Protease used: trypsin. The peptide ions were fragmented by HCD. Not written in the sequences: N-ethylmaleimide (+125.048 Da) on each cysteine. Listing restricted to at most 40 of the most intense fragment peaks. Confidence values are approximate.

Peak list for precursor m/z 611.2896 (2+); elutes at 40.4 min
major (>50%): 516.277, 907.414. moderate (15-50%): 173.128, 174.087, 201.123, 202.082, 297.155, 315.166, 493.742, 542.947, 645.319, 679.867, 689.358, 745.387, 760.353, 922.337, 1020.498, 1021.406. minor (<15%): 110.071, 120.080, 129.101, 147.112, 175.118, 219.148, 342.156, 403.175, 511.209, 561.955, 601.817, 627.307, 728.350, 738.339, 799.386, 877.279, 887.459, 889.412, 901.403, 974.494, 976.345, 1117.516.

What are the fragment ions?
147.112 y1 | 516.277 y5 | 645.319 y6 | 760.353 y7 | 907.414 y8 | 1020.498 y9 | 202.082 b2 | 315.166 b3 | 129.101 y1-18 | 627.307 y6-18 | 297.155 b3-18 | 174.087 a2 | 173.128 int. SL-28 | 201.123 int. SL | 120.080 imm. F

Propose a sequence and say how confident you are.
NSLFDEPGSQK (prob. 99%)

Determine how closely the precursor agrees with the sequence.
From the calculated m/z, 611.2909, an error of -2.2 ppm follows.

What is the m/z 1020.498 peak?
The identity of the m/z 1020.498 peak is y9: the last 9 residues (LFDEPGSQK), charge 1+.

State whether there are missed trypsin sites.
None.

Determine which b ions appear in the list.
b2 and b3.